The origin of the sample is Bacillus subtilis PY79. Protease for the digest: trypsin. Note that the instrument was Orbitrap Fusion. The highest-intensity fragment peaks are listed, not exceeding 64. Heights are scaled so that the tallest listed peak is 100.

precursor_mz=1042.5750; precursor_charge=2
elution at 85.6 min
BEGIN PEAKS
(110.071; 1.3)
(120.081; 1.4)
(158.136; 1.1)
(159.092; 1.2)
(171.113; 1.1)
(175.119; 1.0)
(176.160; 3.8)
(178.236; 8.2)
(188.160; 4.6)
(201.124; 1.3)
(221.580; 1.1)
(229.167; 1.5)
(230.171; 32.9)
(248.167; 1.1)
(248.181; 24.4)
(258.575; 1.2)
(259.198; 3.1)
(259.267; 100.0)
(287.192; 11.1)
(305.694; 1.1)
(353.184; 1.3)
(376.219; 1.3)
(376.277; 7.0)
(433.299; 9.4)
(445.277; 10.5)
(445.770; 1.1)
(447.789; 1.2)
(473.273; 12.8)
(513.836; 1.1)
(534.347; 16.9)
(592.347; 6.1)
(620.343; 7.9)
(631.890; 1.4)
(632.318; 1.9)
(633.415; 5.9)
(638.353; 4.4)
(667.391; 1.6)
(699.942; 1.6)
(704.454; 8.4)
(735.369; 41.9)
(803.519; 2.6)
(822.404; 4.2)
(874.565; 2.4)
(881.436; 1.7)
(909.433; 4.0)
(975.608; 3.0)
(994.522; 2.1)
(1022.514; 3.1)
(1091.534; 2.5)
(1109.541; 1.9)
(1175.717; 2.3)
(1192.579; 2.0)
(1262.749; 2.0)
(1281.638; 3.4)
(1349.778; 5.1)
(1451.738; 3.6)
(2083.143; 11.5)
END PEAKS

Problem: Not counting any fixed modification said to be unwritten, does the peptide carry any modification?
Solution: Reportable modification: yes; a TMT 6/10/11-plex tag on the N-terminus, deamidation on N4 and a TMT 6/10/11-plex tag on K16.

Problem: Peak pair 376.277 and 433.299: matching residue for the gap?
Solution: The match is glycine (G): gap 57.022, residue mass 57.021.

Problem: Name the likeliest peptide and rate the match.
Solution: {"[TMT6plex]-GWFN[Deamidated]SSLSTAVAVTGK[TMT6plex]": "almost certain, 99%"}

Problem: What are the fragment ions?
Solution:
ion	m/z
immonium F	120.081
immonium W	159.092
internal-AV	171.113
internal-SL	201.124
cleaved tag	230.171
a1	259.198
b1	287.192
y1	376.277
y2	433.299
a2	445.277
b2	473.273
y3	534.347
a3	592.347
b3	620.343
y11^2	631.890
y4	633.415
y5	704.454
b4	735.369
y6	803.519
b5	822.404
y7	874.565
a6	881.436
b6	909.433
y8	975.608
a7	994.522
b7	1022.514
b8-H2O	1091.534
b8	1109.541
y10	1175.717
b9-H2O	1192.579
y11	1262.749
b10	1281.638
y12	1349.778
b12	1451.738

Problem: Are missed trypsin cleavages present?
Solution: None were missed.